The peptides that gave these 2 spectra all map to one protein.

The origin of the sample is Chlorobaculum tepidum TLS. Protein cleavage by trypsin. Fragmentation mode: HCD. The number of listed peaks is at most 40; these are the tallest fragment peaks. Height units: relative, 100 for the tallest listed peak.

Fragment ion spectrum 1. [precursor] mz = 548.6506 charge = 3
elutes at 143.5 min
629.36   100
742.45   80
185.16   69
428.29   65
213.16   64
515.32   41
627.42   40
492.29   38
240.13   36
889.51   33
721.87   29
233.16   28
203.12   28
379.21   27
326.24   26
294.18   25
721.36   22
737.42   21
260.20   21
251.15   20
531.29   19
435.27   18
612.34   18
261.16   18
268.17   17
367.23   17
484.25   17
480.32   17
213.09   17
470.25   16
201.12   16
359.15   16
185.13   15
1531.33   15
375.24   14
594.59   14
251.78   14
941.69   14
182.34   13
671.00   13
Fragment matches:
internal LA: 185.13
a2: 185.16
b2: 213.16
internal FL-CO: 233.16
y2: 260.20
internal FL: 261.16
b3: 326.24
internal TEQ: 359.15
y4: 428.29
b5-H2O: 480.32
y5: 515.32
y6-NH3: 612.34
y6: 629.36
b7-H2O: 737.42
y7: 742.45
y8: 889.51
Peptide: IVLATEQFLNSPALK [99%]

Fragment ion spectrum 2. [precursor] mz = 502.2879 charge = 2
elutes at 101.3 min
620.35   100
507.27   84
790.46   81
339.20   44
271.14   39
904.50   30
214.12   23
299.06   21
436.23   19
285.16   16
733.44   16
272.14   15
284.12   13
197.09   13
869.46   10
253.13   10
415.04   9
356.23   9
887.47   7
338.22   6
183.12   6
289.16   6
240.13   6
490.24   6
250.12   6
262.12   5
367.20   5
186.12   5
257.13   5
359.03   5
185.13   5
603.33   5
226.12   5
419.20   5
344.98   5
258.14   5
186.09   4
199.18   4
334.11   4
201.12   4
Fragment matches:
internal IA: 185.13
a2: 186.12
b2-NH3: 197.09
b2: 214.12
b3-H2O: 253.13
internal FN: 262.12
b3: 271.14
y2-NH3: 272.14
internal NGL: 285.16
y2: 289.16
b4-NH3: 367.20
y3-NH3: 419.20
y3: 436.23
y4-NH3: 490.24
y4: 507.27
y5-NH3: 603.33
y5: 620.35
y6: 733.44
y7: 790.46
y8-NH3: 887.47
y8: 904.50
Peptide: VNGLIAFNR [99%]

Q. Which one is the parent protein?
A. S-adenosylmethionine synthase, archaeal-type (CT0540, Q8KEZ2).

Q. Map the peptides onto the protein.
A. IVLATEQFLNSPALK (173-187), VNGLIAFNR (292-300).

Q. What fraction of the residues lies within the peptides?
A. Of 404 residues, they cover 24 (6%).